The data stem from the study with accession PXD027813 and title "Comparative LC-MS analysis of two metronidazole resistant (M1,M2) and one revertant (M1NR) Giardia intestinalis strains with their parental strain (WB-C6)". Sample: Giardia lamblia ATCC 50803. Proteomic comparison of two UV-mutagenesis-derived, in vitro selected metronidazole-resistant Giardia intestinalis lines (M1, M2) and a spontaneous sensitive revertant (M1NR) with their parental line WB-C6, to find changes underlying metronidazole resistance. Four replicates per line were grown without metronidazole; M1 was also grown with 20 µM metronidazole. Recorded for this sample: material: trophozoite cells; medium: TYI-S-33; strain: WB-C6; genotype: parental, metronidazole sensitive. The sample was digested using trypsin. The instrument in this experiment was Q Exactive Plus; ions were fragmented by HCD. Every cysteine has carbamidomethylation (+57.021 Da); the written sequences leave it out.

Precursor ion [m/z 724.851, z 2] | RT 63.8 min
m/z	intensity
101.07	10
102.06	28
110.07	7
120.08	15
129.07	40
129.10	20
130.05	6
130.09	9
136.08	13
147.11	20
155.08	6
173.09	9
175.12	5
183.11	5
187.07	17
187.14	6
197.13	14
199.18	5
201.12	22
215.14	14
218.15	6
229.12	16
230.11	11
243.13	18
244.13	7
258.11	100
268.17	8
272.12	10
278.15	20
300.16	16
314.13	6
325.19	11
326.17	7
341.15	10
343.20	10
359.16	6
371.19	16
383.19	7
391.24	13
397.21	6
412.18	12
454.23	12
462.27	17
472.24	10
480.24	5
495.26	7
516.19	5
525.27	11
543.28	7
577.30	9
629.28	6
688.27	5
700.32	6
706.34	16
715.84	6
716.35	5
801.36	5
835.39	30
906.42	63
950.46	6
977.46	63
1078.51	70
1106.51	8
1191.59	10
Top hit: AGELTAAEEDALMK (confidence 99%)
PTMs: none
Chemical formula: C60H101N15O24S
Calculated mass: 1447.6865 Da
Intensity explained: 75%
Bond coverage: 12 of 13
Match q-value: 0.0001
Source protein: Ribosomal protein S18 (GL50803_0015551, A8BZ58)
Position in protein: 57-70
Precursor neutral mass: 1447.687 Da
Order not fixed by the main ion series: A1-G2
Fragment annotation:
147.11 → y1
278.15 → y2
391.24 → y3
462.27 → y4
577.30 → y5
706.34 → y6
835.39 → y7
906.42 → y8
977.46 → y9
1078.51 → y10
1191.59 → y11
129.07 → b2
258.11 → b3
371.19 → b4
472.24 → b5
543.28 → b6
129.10 → y1-H2O
130.09 → y1-NH3
454.23 → b5-H2O
525.27 → b6-H2O
101.07 → a2
230.11 → a3
343.20 → a4
155.08 → int. TA-H2O
173.09 → int. TA
187.07 → int. GE
187.14 → int. LT-CO
197.13 → int. LT-H2O
215.14 → int. LT
243.13 → int. EL
244.13 → int. TAA
272.12 → int. AAE
300.16 → int. GEL
102.06 → imm E